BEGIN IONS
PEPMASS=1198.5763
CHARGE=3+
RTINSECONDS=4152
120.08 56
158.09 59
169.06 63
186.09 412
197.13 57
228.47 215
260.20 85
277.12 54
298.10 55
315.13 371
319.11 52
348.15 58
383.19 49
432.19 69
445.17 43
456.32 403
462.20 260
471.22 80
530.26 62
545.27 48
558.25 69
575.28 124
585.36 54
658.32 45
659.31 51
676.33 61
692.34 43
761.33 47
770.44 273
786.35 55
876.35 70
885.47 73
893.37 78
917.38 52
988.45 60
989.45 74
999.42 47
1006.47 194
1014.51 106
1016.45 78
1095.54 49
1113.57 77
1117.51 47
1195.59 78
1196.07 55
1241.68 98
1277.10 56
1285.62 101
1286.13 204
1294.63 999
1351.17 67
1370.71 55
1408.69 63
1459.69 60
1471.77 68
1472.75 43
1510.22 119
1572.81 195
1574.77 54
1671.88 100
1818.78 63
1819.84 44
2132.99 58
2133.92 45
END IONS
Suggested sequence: NAEFLTCNIPTSNASNNMVTTEKVEN(+0.98)GQEPVIK
ID confidence: near certain
Close rivals: none
Mass error: +1.3 ppm | Cleavages seen: 20 of 32 | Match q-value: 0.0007 | Organism: Homo sapiens | Order taken from the database: N1-A2, C7-N8, P10-T11, S12-M18, G27-Q28, P30-V31, I32-K33
Explained peaks:
F immonium	120.08
a2	158.09
b2-NH3	169.06
b2	186.09
int. PV	197.13
y2	260.20
int. EF	277.12
b3-NH3	298.10
b3	315.13
int. TCN	319.11
int. AEF	348.15
int. LTCN	432.19
b4-NH3	445.17
y4	456.32
b4	462.20
int. PTSNA	471.22
b5-NH3	558.25
b5	575.28
y5	585.36
b6-H2O	658.32
b6-NH3	659.31
b6	676.33
b7-H2O	761.33
y7	770.44
b8-NH3	876.35
y8	885.47
b8	893.37
b9-H2O	988.45
b9-NH3	989.45
b9	1006.47
y9	1014.51
y10	1113.57
y22++	1195.59
y11	1241.68
y24-H2O++	1285.62
y24-NH3++	1286.13
y24++	1294.63
y25++	1351.17
y12	1370.71
y27++	1459.69
y13	1471.77
y28++	1510.22
y14	1572.81
y15	1671.88

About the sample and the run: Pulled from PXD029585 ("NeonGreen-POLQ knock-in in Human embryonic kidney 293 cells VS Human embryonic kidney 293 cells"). Sample origin: Homo sapiens. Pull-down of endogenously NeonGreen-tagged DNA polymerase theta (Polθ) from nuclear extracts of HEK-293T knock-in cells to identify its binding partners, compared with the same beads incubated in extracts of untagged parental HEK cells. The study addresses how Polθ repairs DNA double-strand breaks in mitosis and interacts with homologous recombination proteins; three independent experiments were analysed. The sample: strain: HEK-293T; material: nuclear extract; extract: mNeonGreen-Trap immunoprecipitation. Cleavage enzyme: trypsin. Measured on Orbitrap Exploris 480 (HCD).